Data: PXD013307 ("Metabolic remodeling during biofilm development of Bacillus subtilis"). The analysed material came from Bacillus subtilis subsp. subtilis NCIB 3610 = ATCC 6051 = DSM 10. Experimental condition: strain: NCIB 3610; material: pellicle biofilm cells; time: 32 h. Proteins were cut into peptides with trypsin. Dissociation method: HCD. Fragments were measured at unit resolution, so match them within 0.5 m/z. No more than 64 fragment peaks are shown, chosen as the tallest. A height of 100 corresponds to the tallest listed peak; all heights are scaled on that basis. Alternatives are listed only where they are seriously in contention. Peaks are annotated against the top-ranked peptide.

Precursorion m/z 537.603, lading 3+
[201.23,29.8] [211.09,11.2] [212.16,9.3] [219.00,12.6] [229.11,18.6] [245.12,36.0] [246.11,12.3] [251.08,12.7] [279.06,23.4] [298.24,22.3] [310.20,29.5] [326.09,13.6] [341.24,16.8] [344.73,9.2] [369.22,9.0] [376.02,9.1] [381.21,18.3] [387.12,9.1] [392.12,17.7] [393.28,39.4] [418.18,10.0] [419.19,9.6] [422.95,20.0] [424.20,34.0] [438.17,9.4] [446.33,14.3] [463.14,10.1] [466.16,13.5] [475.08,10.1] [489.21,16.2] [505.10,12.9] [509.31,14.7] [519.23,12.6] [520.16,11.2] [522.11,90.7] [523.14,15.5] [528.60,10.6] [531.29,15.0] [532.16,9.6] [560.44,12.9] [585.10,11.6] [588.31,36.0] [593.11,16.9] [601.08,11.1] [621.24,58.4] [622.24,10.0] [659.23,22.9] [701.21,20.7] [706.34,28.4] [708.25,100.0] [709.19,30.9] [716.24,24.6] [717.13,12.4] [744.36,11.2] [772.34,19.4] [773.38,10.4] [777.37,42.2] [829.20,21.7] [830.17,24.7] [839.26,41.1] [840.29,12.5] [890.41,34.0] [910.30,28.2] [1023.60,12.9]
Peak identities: 393.28 y3+; 522.11 y4+; 621.24 y5+; 708.25 y6+; 839.26 y7+; 910.30 y8+; 279.06 b2+; 392.12 b3+; 489.21 b4+; 245.12 b4++; 588.31 b5+; 701.21 b6+; 772.34 b7+; 387.12 b7++; 505.10 y4-NH3+; 251.08 a2+; 523.14 y4+ 13C; 622.24 y5+ 13C; 709.19 y6+ 13C; 773.38 b7+ 13C; 840.29 y7+ 13C
Call: YDIPVLAMSVESMR
Chance of being right: 99%
Formula: C70H115N17O22S2
Calculated mass: 1609.7844 Da
Cleavages seen: 10 of 13
Source protein: Stage IV sporulation protein A (spoIVA, P35149)
Residues: 208-221
Organism: Bacillus subtilis
Observed mass: 1609.787 Da
Order not fixed by the main ion series: Y1-D2, S12-R14